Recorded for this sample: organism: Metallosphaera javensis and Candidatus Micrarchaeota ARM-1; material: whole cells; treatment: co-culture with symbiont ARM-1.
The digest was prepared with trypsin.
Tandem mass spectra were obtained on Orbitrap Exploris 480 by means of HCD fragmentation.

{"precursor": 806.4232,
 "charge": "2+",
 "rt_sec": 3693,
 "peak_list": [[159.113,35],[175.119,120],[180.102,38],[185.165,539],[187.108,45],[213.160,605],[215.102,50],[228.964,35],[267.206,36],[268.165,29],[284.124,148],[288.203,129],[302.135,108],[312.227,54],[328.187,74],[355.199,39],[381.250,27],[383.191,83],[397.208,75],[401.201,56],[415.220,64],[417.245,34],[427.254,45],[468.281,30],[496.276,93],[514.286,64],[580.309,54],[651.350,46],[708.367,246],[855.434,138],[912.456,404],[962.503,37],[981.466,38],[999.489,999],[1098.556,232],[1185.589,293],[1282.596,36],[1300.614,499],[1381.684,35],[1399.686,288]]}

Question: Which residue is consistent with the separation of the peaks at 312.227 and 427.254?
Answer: A difference of 115.027 is observed; it matches aspartate (D), residue mass 115.027.

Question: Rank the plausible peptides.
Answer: VLVDSVSGFGAYEIR
Chance of being right: 0.99
Close rivals: none

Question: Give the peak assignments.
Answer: y1 = 175.12; y2 = 288.20; y3 = 417.25; y4 = 580.31; y5 = 651.35; y6 = 708.37; y7 = 855.43; y8 = 912.46; y9 = 999.49; y10 = 1098.56; y11 = 1185.59; y12 = 1300.61; y13 = 1399.69; b2 = 213.16; b3 = 312.23; b4 = 427.25; b5 = 514.29; y12-18 = 1282.60; y13-18 = 1381.68; b5-18 = 496.28; a2 = 185.17; int. SV-28 = 159.11; int. SV = 187.11; int. VD = 215.10; int. VDS-18 = 284.12; int. VDS = 302.14; int. LVD = 328.19; int. VDSV = 401.20; int. LVDS = 415.22

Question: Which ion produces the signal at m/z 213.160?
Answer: The peak at m/z 213.160 is assigned to b2, which represents the first 2 residues (VL), charge 1+.

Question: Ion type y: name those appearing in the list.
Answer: y1, y2, y3, y4, y5, y6, y7, y8, y9, y10, y11, y12 and y13.

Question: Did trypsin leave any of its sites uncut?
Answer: Missed cleavages: none.